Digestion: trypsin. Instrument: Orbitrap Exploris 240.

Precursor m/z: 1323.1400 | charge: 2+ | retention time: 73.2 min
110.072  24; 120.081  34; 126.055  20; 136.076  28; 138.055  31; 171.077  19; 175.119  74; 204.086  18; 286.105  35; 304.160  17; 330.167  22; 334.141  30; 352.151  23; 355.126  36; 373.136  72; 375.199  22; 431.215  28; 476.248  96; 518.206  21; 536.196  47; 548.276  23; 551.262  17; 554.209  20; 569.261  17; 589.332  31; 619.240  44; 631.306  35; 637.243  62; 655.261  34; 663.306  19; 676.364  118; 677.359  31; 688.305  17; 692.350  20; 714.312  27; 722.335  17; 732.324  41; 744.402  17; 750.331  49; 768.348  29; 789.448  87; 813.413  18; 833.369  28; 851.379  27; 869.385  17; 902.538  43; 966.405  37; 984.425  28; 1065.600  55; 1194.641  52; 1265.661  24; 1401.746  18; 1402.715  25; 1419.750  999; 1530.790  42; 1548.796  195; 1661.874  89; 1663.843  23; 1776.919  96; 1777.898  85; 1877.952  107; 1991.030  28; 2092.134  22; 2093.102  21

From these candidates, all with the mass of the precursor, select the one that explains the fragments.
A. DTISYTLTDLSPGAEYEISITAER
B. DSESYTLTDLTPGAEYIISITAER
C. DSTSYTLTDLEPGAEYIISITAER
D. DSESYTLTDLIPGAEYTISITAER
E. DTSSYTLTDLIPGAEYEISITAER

Candidate C. Series b and y, matched ions: 8 for A, 12 for B, 22 for C, 7 for D and 17 for E.

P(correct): 99%
What each peak is: imm(Y) = 136.076; y1 = 175.119; b3-H2O = 286.105; y2 = 304.160; LTD internal = 330.167; TSY-H2O internal = 334.141; TSY internal = 352.151; b4-H2O = 373.136; y3 = 375.199; TLTD internal = 431.215; y4 = 476.248; b5-H2O = 536.196; b5 = 554.209; y5 = 589.332; PGAEYI internal = 631.306; b6-H2O = 637.243; b6 = 655.261; y6 = 676.364; b7-H2O = 750.331; b7 = 768.348; y7 = 789.448; b8-H2O = 851.379; b8 = 869.385; y8 = 902.538; b9-H2O = 966.405; b9 = 984.425; y9 = 1065.600; y10 = 1194.641; y11 = 1265.661; y13-H2O = 1401.746; y13-NH3 = 1402.715; y13 = 1419.750; y14-H2O = 1530.790; y14 = 1548.796; y15 = 1661.874; y16 = 1776.919; y17 = 1877.952; y18 = 1991.030